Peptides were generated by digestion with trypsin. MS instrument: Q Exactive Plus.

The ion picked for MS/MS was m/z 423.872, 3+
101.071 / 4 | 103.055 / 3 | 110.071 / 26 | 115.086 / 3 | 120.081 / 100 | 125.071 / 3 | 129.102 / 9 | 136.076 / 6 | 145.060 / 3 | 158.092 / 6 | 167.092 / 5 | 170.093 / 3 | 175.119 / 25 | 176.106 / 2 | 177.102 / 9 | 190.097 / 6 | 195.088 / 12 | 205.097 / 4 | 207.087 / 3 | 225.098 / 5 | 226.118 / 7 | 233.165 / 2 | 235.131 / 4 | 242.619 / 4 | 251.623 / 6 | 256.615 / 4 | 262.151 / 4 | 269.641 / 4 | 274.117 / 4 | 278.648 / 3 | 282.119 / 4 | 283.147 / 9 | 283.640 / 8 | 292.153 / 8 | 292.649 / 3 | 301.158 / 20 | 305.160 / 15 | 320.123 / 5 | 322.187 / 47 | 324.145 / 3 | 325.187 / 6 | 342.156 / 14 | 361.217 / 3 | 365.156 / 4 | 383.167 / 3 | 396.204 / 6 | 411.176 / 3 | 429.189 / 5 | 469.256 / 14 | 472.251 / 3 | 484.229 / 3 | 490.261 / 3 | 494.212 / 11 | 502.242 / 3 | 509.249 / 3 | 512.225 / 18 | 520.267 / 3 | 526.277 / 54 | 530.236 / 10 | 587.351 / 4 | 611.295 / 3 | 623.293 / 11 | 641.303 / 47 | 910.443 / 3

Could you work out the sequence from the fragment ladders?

Converting the precursor at m/z 423.872 (3+) to neutral mass gives 1268.594 Da.

Reading the y ions from the C-terminus, with water plus a proton (19.018) as the start:
y1 175.119: +156.101 = R
y2 322.187: +147.068 = F
y3 469.256: +147.069 = F
y4 526.277: +57.021 = G
y5 641.303: +115.026 = D
From the last y ion up to MH+: 628.30 = a stretch that the mass alone does not identify

From a start of one proton (1.007), the b ions read from the N-terminal end:
b2 205.097: +204.090 = tentatively F + G, order unknown
b3 342.156: +137.059 = H
b4 429.189: +87.033 = S
b5 530.236: +101.047 = T

Across the two ladders, b 530.236 to the complement of y 641.303: 99.07 = V

The steps fix [204.090]HSTVDGFFR, where a mass stands for residues that they leave open.

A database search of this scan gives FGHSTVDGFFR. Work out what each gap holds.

204.090: FG, 204.090 by calculation
Total: 1268.594 Da calculated, 1268.594 Da from the precursor.

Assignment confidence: 0.99
Identified fragments: 175.119 = y1 +R, 322.187 = y2 +F, 469.256 = y3 +F, 235.131 = y3++, 526.277 = y4 +G, 641.303 = y5 +D, 205.097 = b2 +FG, 342.156 = b3 +H, 429.189 = b4 +S, 530.236 = b5 +T, 158.092 = y1-NH3, 305.160 = y2-NH3, 509.249 = y4-NH3, 623.293 = y5-H2O, 910.443 = y8-H2O, 324.145 = b3-H2O, 411.176 = b4-H2O, 512.225 = b5-H2O, 256.615 = b5-H2O++, 611.295 = b6-H2O, 177.102 = a2, 502.242 = a5, 167.092 = int(GH-CO), 195.088 = int(GH), 207.087 = int(HS-H2O), 225.098 = int(HS), 282.119 = int(GHS), 320.123 = int(DGF), 383.167 = int(GHST), 110.071 = H immonium, 120.081 = F immonium